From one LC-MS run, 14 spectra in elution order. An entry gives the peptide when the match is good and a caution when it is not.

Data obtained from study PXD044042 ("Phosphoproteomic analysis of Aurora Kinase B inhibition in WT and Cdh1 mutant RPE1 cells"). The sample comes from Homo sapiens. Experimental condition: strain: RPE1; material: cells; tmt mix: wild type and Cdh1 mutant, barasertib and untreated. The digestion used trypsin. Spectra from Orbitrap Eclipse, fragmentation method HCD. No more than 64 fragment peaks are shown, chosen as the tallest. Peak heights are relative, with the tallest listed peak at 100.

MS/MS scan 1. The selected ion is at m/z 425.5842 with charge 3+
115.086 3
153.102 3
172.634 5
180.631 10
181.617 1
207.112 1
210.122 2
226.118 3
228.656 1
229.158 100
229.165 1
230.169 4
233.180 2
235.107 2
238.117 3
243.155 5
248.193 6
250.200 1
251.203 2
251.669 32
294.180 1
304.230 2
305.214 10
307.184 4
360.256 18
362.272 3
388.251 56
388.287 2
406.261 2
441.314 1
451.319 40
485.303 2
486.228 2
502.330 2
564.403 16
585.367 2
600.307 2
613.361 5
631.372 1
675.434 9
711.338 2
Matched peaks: 451.319 = y1 +K(tmtpro) | 564.403 = y2 +I | 711.338 = b6 | 675.434 = y3-NH3 | 388.251 = y4-H2O 2+ | 305.214 = tag ion
Proposed peptides: {"(ac)-EPGRTQIK(tmtpro)": "good"}
Chemical formula: C49[13C]7H96N14[15N]2O17 | Theoretical neutral mass: 1273.7315 Da | Mass error: -0.6 ppm | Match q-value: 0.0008 | Source protein: Organic solute transporter subunit alpha (SLC51A, Q86UW1)

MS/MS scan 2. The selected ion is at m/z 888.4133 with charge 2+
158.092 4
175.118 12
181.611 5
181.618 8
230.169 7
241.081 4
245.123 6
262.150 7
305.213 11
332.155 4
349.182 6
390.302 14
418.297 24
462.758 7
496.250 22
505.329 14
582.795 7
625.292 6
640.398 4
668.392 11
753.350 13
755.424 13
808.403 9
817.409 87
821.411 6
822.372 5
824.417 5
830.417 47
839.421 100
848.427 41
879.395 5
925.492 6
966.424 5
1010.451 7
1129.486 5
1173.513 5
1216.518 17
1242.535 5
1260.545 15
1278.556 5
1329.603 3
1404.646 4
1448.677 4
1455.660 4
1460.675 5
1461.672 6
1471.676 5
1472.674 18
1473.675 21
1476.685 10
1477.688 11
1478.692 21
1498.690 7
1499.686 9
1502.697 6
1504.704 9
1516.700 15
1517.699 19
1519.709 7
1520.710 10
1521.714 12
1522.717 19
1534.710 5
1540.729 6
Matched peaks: 175.118 = y1 +R | 262.150 = y2 +S | 349.182 = y3 +S | 496.250 = y4 +F | 625.292 = y5 +E | 753.350 = y6 +Q | 418.297 = b1 +(tmtpro)-L | 505.329 = b2 +S | 668.392 = b3 +Y | 755.424 = b4 +S | 158.092 = y1-NH3 | 245.123 = y2-NH3 | 332.155 = y3-NH3 | 822.372 = y7-H3PO4 | 1010.451 = y9-H3PO4 | 1173.513 = y10-H3PO4 | 1260.545 = y11-H3PO4 | 925.492 = b6-H3PO4 | 390.302 = a1 | 640.398 = a3 | 839.421 = prec-H3PO4 2+ | 305.213 = tag ion
Proposed peptides: {"(tmtpro)-LSYSTS(ph)QEFSSR": "good"}
Chemical formula: C67[13C]7H116N17[15N]2O29P | Theoretical neutral mass: 1774.8100 Da | Mass error: +1.2 ppm | Source protein: Protein FAM171A1 (FAM171A1, Q5VUB5)

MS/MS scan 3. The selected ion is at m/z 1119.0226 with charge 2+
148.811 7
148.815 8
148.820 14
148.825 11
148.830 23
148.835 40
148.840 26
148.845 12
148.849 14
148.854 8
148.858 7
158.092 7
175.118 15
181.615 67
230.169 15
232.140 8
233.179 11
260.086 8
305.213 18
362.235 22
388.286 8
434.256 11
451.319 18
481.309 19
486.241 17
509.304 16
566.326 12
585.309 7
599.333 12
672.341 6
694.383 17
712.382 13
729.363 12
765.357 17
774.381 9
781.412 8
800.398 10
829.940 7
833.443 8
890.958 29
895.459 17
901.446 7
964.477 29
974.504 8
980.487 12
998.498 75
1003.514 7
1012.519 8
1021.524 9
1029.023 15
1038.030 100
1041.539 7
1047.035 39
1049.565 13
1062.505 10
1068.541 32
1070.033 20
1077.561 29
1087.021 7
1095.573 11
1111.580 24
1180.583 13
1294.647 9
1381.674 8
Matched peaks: 175.118 = y1 +R | 232.140 = y2 +G | 1062.505 = y12 | 362.235 = b1 +(tmtpro)-G | 509.304 = b2 +F | 566.326 = b3 +G | 694.383 = b4 +Q | 781.412 = b5 +S | 895.459 = b6 +N | 158.092 = y1-NH3 | 486.241 = y6-CH4SO | 585.309 = y7-CH4SO | 672.341 = y8-CH4SO | 729.363 = y9-CH4SO | 800.398 = y10-CH4SO | 901.446 = y11-CH4SO | 998.498 = y12-CH4SO | 1111.580 = y13-CH4SO | 964.477 = b7-H3PO4 | 1077.561 = b8-H3PO4 | 481.309 = a2 | 1070.033 = prec-H3PO4 2+ | 1087.021 = prec-CH4SO 2+ | 305.213 = tag ion
Proposed peptides: {"(tmtpro)-GFGQSNS(ph)LPTAGSVGGGM(ox)GR": "tentative", "(tmtpro)-GFGQSNSLPT(ph)AGSVGGGM(ox)GR": "speculative", "(tmtpro)-GFGQSNSLPTAGS(ph)VGGGM(ox)GR": "speculative"}
Source protein: Protein Smaug homolog 1 (SAMD4A, Q9UPU9)

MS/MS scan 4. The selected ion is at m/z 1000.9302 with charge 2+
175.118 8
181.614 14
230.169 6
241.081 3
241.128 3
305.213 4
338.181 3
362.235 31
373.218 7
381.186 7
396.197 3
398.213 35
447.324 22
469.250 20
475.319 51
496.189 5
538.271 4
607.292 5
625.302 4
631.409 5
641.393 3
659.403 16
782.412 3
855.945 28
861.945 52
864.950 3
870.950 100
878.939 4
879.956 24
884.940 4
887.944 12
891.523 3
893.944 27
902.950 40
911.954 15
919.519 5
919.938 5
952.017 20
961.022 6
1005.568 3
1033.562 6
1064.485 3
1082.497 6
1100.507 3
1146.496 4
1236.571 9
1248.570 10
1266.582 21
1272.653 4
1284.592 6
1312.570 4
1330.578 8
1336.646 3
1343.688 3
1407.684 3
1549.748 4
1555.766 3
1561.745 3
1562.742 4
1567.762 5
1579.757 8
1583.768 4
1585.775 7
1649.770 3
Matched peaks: 175.118 = y1 +R | 496.189 = y4 +PGS(ph) | 362.235 = b1 +(tmtpro)-G | 475.319 = b2 +L | 659.403 = b4 +PS | 919.519 = b6 +PY | 1033.562 = b7 +N | 398.213 = y4-H3PO4 | 469.250 = y5-H3PO4 | 641.393 = b4-H2O | 1336.646 = b10-H3PO4 | 1407.684 = b11-H3PO4 | 447.324 = a2 | 631.409 = a4 | 891.523 = a6 | 1005.568 = a7 | 305.213 = tag ion
Proposed peptides: {"(tmtpro)-GLPSPYNM(ox)SS(ph)APGS(ph)R": "tentative", "(tmtpro)-GLPSPYNM(ox)S(ph)SAPGS(ph)R": "tentative"}
Source protein: Desmoplakin (DSP, P15924)

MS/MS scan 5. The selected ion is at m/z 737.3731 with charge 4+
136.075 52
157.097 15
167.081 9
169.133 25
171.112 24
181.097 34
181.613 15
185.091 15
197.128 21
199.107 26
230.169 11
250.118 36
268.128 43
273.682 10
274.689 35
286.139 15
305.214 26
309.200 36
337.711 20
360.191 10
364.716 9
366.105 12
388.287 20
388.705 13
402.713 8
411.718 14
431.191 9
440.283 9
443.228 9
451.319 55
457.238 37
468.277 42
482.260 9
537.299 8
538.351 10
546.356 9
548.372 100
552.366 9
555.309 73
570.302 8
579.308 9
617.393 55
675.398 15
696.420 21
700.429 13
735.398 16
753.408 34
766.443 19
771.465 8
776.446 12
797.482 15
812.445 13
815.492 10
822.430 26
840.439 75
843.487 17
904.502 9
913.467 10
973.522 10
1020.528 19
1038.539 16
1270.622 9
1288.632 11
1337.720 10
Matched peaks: 451.319 = y1 +K(tmtpro) | 548.372 = y2 +P | 274.689 = y2 2+ | 913.467 = y5 +PTS(ph) | 457.238 = y5 2+ | 468.277 = b1 +(tmtpro)-Y | 555.309 = b2 +S | 753.408 = b4 +PT | 840.439 = b5 +S | 1038.539 = b7 +PT | 1288.632 = b9 +YS | 617.393 = y3-H3PO4 | 309.200 = y3-H3PO4 2+ | 815.492 = y5-H3PO4 | 537.299 = b2-H2O | 735.398 = b4-H2O | 822.430 = b5-H2O | 1020.528 = b7-H2O | 1270.622 = b9-H2O | 440.283 = a1 | 812.445 = a5 | 157.097 = int. SP-CO | 167.081 = int. SP-H2O | 169.133 = int. PV-CO | 171.112 = int. PT-CO | 181.097 = int. PT-H2O | 185.091 = int. SP | 197.128 = int. PV | 199.107 = int. PT | 268.128 = int. SPT-H2O | 286.139 = int. SPT | 360.191 = int. PVY | 366.105 = int. PTS(ph) | 482.260 = int. PTSPV | 136.075 = immonium Y | 305.214 = tag ion
Proposed peptides: {"(tmtpro)-YSPTSPTYSPTSPVYTPTS(ph)PK(tmtpro)": "firm"}
Chemical formula: C119[13C]14H203N24[15N]4O44P | Theoretical neutral mass: 2945.4597 Da | Mass error: +1.2 ppm | Source protein: DNA-directed RNA polymerase II subunit RPB1 (POLR2A, P24928)

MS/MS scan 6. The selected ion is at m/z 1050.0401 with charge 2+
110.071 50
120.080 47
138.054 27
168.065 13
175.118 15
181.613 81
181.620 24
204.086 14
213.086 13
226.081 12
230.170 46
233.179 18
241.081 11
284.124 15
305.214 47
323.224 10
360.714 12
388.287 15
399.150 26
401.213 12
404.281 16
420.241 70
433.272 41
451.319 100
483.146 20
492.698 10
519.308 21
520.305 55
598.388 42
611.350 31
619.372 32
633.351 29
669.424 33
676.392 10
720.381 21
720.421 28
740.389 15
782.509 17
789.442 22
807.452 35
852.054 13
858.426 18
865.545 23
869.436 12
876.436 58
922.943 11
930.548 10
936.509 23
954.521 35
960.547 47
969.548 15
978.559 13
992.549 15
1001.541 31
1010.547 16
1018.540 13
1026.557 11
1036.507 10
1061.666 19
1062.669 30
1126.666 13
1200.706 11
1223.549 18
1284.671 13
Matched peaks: 451.319 = y1 +K(tmtpro) | 598.388 = y2 +F | 669.424 = y3 +A | 782.509 = y4 +L | 420.241 = b1 +(tmtpro)-D | 519.308 = b2 +V | 633.351 = b3 +N | 720.381 = b4 +S | 865.545 = y5-CH4SO | 1061.666 = y7-CH4SO | 876.436 = b6-H3PO4 | 120.080 = immonium F | 305.214 = tag ion
Proposed peptides: {"(tmtpro)-DVNSSS(ph)PVM(ox)LAFK(tmtpro)": "tentative", "(tmtpro)-DVNSS(ph)SPVM(ox)LAFK(tmtpro)": "tentative"}
Source protein: Translin-associated protein X (TSNAX, Q99598)

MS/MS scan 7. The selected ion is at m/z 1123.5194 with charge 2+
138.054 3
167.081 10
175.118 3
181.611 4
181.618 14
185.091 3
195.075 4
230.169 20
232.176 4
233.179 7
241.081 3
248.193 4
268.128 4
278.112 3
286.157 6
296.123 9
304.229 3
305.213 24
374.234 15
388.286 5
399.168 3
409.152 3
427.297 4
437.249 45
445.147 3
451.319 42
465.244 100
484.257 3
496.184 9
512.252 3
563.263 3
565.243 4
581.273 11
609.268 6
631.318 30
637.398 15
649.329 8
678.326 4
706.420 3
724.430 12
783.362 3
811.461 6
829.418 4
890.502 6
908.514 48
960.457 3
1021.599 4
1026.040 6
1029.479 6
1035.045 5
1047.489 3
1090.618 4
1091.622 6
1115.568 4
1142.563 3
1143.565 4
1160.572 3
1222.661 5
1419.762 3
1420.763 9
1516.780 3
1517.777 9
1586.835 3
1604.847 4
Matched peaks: 451.319 = y1 +K(tmtpro) | 637.398 = y2 +W | 724.430 = y3 +S | 811.461 = y4 +S | 908.514 = y5 +P | 1021.599 = y6 +L | 465.244 = b1 +(tmtpro)-C(cam) | 706.420 = y3-H2O | 890.502 = y5-H2O | 1090.618 = y7-H3PO4 | 1419.762 = y10-H3PO4 | 631.318 = b3-H3PO4 | 829.418 = b5-H3PO4 | 960.457 = b6-H3PO4 | 437.249 = a1 | 167.081 = int. PS-H2O | 185.091 = int. PS | 305.213 = tag ion
Proposed peptides: {"(tmtpro)-C(cam)PS(ph)PTMS(ph)LPSSWK(tmtpro)": "good", "(tmtpro)-C(cam)PSPT(ph)MS(ph)LPSSWK(tmtpro)": "speculative"}
Chemical formula: C80[13C]14H152N18[15N]4O32P2S2 | Theoretical neutral mass: 2245.0211 Da | Mass error: +1.4 ppm | Source protein: Synaptopodin (SYNPO, Q8N3V7)

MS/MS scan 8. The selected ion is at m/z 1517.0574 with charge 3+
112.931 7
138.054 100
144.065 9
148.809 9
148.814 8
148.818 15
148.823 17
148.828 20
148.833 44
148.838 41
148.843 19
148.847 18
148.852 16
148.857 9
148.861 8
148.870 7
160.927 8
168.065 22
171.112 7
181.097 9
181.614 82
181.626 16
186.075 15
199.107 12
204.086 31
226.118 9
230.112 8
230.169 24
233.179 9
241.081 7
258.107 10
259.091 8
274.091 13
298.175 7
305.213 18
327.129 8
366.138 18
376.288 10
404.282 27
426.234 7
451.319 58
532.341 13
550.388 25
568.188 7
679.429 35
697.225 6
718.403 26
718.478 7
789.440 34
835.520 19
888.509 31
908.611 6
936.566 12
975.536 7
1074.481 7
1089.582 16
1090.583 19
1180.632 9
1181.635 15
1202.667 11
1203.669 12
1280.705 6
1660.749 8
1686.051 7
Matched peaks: 451.319 = y1 +K(tmtpro) | 550.388 = y2 +V | 679.429 = y3 +E | 835.520 = y5 +GV | 936.566 = y6 +T | 1180.632 = y8 +DE | 404.282 = b1 +(tmtpro)-V | 532.341 = b2 +Q | 718.403 = b4 +GE | 789.440 = b5 +A | 888.509 = b6 +V | 975.536 = b7 +S | 1089.582 = b8 +N | 1202.667 = b9 +I | 376.288 = a1 | 258.107 = int. GEA | 298.175 = int. PTV | 426.234 = int. PTVQ | 305.213 = tag ion | 1090.583 = b8 M+1 | 1203.669 = b9 M+1
Proposed peptides: {"(tmtpro)-VQGEAVSNIQENTQT(ph)PTVQEESEEEEVDETGVEVK(tmtpro)": "tentative", "(tmtpro)-VQGEAVSNIQENTQTPTVQEES(ph)EEEEVDETGVEVK(tmtpro)": "speculative", "(tmtpro)-VQGEAVSNIQENT(ph)QTPTVQEESEEEEVDETGVEVK(tmtpro)": "speculative", "(tmtpro)-VQGEAVSNIQENTQTPT(ph)VQEESEEEEVDETGVEVK(tmtpro)": "speculative"}
Source protein: Nascent polypeptide-associated complex subunit alpha (NACA, Q13765)

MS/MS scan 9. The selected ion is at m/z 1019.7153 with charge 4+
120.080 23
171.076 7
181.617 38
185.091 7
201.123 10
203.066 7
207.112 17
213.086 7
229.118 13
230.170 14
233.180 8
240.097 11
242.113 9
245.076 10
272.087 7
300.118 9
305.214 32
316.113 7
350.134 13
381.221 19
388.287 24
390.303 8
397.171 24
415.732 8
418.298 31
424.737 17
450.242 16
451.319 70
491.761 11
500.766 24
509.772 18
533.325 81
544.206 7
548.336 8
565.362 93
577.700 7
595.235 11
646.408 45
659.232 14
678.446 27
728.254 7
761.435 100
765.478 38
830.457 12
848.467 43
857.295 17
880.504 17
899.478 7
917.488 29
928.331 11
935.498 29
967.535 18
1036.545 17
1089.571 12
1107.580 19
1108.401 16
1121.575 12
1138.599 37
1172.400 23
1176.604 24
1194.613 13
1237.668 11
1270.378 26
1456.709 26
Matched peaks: 451.319 = y1 +K(tmtpro) | 565.362 = y2 +N | 678.446 = y3 +L | 765.478 = y4 +S | 880.504 = y5 +D | 967.535 = y6 +S | 1138.599 = y8 +GN | 1237.668 = y9 +V | 418.298 = b1 +(tmtpro)-L | 533.325 = b2 +D | 646.408 = b3 +L | 761.435 = b4 +D | 848.467 = b5 +S | 935.498 = b6 +S | 1036.545 = b7 +T | 1107.580 = b8 +A | 1194.613 = b9 +S | 1456.709 = b11 +FD | 548.336 = y2-NH3 | 1121.575 = y8-NH3 | 830.457 = b5-H2O | 917.488 = b6-H2O | 1089.571 = b8-H2O | 1176.604 = b9-H2O | 390.303 = a1 | 185.091 = int. DP-CO | 201.123 = int. SL | 203.066 = int. DS | 213.086 = int. DP | 229.118 = int. DL | 245.076 = int. ED | 316.113 = int. AED | 350.134 = int. SFD | 120.080 = immonium F | 305.214 = tag ion
Proposed peptides: {"(tmtpro)-LDLDSSTASFDPPS(ph)DM(ox)DSEAEDLVGNSDSLNK(tmtpro)": "tentative", "(tmtpro)-LDLDSSTASFDPPSDM(ox)DS(ph)EAEDLVGNSDSLNK(tmtpro)": "tentative"}
Source protein: Golgin subfamily A member 4 (GOLGA4, Q13439)

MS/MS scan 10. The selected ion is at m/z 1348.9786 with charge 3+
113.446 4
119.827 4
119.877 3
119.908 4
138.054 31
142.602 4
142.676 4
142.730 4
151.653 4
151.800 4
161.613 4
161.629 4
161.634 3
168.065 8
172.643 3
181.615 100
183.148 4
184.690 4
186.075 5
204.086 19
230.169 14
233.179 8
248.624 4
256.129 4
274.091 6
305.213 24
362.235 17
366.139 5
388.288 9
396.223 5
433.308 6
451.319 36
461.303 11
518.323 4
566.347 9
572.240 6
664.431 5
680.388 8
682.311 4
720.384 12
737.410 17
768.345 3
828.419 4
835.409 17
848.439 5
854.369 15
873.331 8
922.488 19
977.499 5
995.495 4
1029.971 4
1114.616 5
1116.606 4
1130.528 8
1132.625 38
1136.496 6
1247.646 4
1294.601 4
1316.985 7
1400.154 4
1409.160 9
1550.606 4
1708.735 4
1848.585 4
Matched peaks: 451.319 = y1 +K(tmtpro) | 566.347 = y2 +D | 680.388 = y3 +N | 737.410 = y4 +G | 922.488 = y6 +GQ | 1132.625 = y8 +PL | 1247.646 = y9 +D | 362.235 = b1 +(tmtpro)-G | 461.303 = b2 +V | 518.323 = b3 +G | 720.384 = b5 +SD | 835.409 = b6 +D | 1136.496 = b9 +GED | 768.345 = b12 2+ +ENR | 854.369 = b14 2+ +GD | 848.439 = y5-NH3 | 1114.616 = y8-H2O | 433.308 = a2 | 256.129 = int. PAS | 396.223 = int. PLGQ | 305.213 = tag ion
Proposed peptides: {"(tmtpro)-GVGSDDGEDENRGDIPASISLS(ph)EIDPLGQGNDK(tmtpro)": "speculative", "(tmtpro)-GVGSDDGEDENRGDIPASIS(ph)LSEIDPLGQGNDK(tmtpro)": "speculative", "(tmtpro)-GVGSDDGEDENRGDIPAS(ph)ISLSEIDPLGQGNDK(tmtpro)": "speculative"}
Source protein: Ventricular zone-expressed PH domain-containing protein homolog 1 (VEPH1, Q14D04)

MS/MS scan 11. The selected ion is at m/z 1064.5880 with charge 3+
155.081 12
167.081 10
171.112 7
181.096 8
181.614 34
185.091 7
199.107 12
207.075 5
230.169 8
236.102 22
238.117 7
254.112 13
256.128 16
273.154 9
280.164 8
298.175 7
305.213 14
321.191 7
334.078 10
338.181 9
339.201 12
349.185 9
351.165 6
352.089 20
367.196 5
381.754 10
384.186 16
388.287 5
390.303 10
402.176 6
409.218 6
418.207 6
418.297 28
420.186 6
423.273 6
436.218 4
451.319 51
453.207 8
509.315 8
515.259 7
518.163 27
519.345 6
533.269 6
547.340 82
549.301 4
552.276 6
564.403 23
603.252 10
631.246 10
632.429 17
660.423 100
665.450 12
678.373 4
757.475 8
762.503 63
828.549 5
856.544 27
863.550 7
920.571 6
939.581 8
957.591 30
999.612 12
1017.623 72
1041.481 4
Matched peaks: 451.319 = y1 +K(tmtpro) | 564.403 = y2 +L | 665.450 = y3 +T | 762.503 = y4 +P | 381.754 = y4 2+ | 863.550 = y5 +T | 920.571 = y6 +G | 1017.623 = y7 +P | 509.315 = y7 2+ | 418.297 = b1 +(tmtpro)-I | 547.340 = b2 +E | 660.423 = b3 +I | 757.475 = b4 +P | 856.544 = b5 +V | 957.591 = b6 +T | 423.273 = y5-H2O 2+ | 999.612 = y7-H2O | 939.581 = b6-H2O | 390.303 = a1 | 519.345 = a2 | 632.429 = a3 | 828.549 = a5 | 155.081 = int. PG | 167.081 = int. PS-H2O | 171.112 = int. TP-CO | 181.096 = int. TP-H2O | 185.091 = int. PS | 199.107 = int. TP | 238.117 = int. PTG-H2O | 256.128 = int. PTG | 280.164 = int. PVT-H2O | 298.175 = int. PVT | 334.078 = int. PSS(ph)-H2O | 352.089 = int. PSS(ph) | 384.186 = int. PTGQ | 305.213 = tag ion
Proposed peptides: {"(tmtpro)-IEIPVTPTGQSVPSS(ph)PSIPGTPTLK(tmtpro)": "tentative", "(tmtpro)-IEIPVTPTGQSVPSSPS(ph)IPGTPTLK(tmtpro)": "speculative", "(tmtpro)-IEIPVTPT(ph)GQSVPSSPSIPGTPTLK(tmtpro)": "speculative", "(tmtpro)-IEIPVTPTGQS(ph)VPSSPSIPGTPTLK(tmtpro)": "speculative"}
Source protein: mRNA (2'-O-methyladenosine-N(6)-)-methyltransferase (PCIF1, Q9H4Z3)

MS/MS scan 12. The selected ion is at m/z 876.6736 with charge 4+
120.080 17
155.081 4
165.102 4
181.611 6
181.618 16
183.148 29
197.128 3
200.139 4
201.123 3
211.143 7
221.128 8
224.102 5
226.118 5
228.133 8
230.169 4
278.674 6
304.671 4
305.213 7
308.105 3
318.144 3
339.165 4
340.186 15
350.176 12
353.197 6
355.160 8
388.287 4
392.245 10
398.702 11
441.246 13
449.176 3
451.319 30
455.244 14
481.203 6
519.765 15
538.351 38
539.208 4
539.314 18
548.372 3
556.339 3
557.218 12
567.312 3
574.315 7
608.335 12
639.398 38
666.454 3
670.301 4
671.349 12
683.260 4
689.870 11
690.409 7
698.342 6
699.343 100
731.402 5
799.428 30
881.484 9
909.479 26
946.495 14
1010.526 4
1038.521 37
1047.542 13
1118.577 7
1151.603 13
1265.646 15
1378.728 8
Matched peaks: 451.319 = y1 +K(tmtpro) | 538.351 = y2 +S | 639.398 = y3 +T | 799.428 = y4 +C(cam) | 946.495 = y5 +F | 1047.542 = y6 +T | 1118.577 = y7 +A | 392.245 = b1 +(tmtpro)-S | 539.314 = b2 +F | 699.343 = b3 +C(cam) | 909.479 = b5 +PI | 1038.521 = b6 +E | 1151.603 = b7 +L | 1265.646 = b8 +N | 1378.728 = b9 +I | 671.349 = a3 | 881.484 = a5 | 1010.526 = a6 | 155.081 = int. PG | 183.148 = int. PI-CO | 200.139 = int. LN-CO | 211.143 = int. PI | 226.118 = int. PGA | 228.133 = int. LN | 308.105 = int. FC(cam) | 340.186 = int. PIE | 355.160 = int. PGAE | 557.218 = int. PGAESD | 567.312 = int. PIELN | 120.080 = immonium F | 305.213 = tag ion
Proposed peptides: {"(tmtpro)-SFC(cam)PIELNINGS(ph)PGAESDLATFC(cam)TSK(tmtpro)": "good", "(tmtpro)-SFC(cam)PIELNINGSPGAES(ph)DLATFC(cam)TSK(tmtpro)": "speculative"}
Chemical formula: C136[13C]14H238N33[15N]4O52PS2 | Theoretical neutral mass: 3502.6647 Da | Mass error: +0.2 ppm | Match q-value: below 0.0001 | Source protein: Histone-lysine N-methyltransferase SETD2 (SETD2, Q9BYW2)

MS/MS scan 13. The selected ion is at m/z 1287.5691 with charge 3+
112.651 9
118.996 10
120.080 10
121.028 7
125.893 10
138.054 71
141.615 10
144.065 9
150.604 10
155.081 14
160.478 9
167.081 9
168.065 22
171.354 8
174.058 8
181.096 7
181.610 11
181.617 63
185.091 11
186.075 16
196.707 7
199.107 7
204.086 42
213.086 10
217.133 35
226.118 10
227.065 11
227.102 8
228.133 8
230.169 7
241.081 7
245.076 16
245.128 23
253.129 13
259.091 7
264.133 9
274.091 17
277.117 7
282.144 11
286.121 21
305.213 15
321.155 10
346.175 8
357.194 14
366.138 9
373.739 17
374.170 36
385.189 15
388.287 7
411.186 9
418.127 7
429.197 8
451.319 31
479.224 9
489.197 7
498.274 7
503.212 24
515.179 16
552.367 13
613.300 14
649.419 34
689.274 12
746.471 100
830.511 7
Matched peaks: 451.319 = y1 +K(tmtpro) | 552.367 = y2 +T | 649.419 = y3 +P | 746.471 = y4 +P | 373.739 = y4 2+ | 174.058 = b1 +(ac)-M | 418.127 = b3 +ED | 515.179 = b4 +P | 286.121 = int. PGM | 374.170 = int. PFE | 385.189 = int. PGMV | 429.197 = int. PTTE | 489.197 = int. EDPF | 498.274 = int. PGMVL | 503.212 = int. PFEE | 613.300 = int. PGMVLD | 689.274 = int. PFEEAD | 120.080 = immonium F | 305.213 = tag ion
Proposed peptides: {"(ac)-MEDPFEEADQPTTEPGMVLDSVEAGDTT(ph)PPTK(tmtpro)": "speculative", "(ac)-MEDPFEEADQPTTEPGMVLDSVEAGDT(ph)TPPTK(tmtpro)": "speculative"}

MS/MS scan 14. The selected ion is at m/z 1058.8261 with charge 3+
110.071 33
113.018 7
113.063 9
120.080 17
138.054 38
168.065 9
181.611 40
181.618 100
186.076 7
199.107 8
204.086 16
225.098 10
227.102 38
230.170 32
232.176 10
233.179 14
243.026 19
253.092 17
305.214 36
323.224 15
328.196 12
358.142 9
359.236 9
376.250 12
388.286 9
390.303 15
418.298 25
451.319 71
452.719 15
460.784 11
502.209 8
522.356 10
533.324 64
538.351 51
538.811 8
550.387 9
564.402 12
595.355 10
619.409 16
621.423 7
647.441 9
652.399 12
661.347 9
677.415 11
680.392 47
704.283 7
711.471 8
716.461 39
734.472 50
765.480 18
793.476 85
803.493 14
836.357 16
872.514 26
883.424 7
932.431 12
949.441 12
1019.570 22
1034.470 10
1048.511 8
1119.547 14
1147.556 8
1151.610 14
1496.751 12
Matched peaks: 451.319 = y1 +K(tmtpro) | 538.351 = y2 +S | 734.472 = y4 +PV | 418.298 = b1 +(tmtpro)-L | 533.324 = b2 +D | 680.392 = b3 +F | 793.476 = b4 +L | 1019.570 = b6 +PE | 619.409 = y3-H2O | 716.461 = y4-H2O | 803.493 = y5-H3PO4 | 872.514 = b5-H2O | 390.303 = a1 | 652.399 = a3 | 765.480 = a4 | 199.107 = int. PE-CO | 225.098 = int. DH-CO | 227.102 = int. PE | 253.092 = int. DH | 358.142 = int. PEM | 110.071 = immonium H | 120.080 = immonium F | 305.214 = tag ion
Proposed peptides: {"(tmtpro)-LDFLPEMMVDHC(cam)SLNS(ph)S(ph)PVSK(tmtpro)": "tentative", "(tmtpro)-LDFLPEMMVDHC(cam)S(ph)LNSS(ph)PVSK(tmtpro)": "speculative"}
Source protein: Isoform 4 of CUGBP Elav-like family member 1 (CELF1, Q92879-4)